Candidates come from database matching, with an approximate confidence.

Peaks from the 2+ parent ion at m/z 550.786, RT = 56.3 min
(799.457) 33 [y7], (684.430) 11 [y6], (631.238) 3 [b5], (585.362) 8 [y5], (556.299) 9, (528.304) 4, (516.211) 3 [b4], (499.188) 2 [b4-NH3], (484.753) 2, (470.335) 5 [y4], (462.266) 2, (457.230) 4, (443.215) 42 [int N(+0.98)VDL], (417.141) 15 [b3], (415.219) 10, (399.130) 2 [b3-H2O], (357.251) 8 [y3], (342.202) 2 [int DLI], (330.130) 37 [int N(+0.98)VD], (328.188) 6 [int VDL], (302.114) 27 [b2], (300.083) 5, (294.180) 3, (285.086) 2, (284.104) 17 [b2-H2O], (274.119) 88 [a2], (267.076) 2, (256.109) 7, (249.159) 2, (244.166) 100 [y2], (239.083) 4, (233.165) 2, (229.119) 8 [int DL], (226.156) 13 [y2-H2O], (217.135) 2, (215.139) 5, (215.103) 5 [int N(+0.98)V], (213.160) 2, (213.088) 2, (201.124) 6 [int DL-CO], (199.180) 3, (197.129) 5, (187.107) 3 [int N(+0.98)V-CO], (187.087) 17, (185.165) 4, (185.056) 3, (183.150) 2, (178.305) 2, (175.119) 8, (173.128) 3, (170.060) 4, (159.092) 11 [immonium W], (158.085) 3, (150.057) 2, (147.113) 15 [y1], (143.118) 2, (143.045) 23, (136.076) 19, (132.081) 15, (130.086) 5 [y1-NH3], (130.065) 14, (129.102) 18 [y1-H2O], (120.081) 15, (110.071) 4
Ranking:
#1 DWN(+0.98)VDLIPK (prob. 99%)
PTMs: deamidation on N3
Monoisotopic mass: 1099.5550 Da
Share of listed intensity explained: 70%
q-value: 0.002
Observed mass: 1099.557 Da

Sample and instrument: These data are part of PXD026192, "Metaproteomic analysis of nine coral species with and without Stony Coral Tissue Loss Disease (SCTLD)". The sample: organism: Pseudodiploria clivosa; material: coral nubbin (tissue with skeleton). Digested with trypsin. The measurements were made on Orbitrap Fusion Lumos.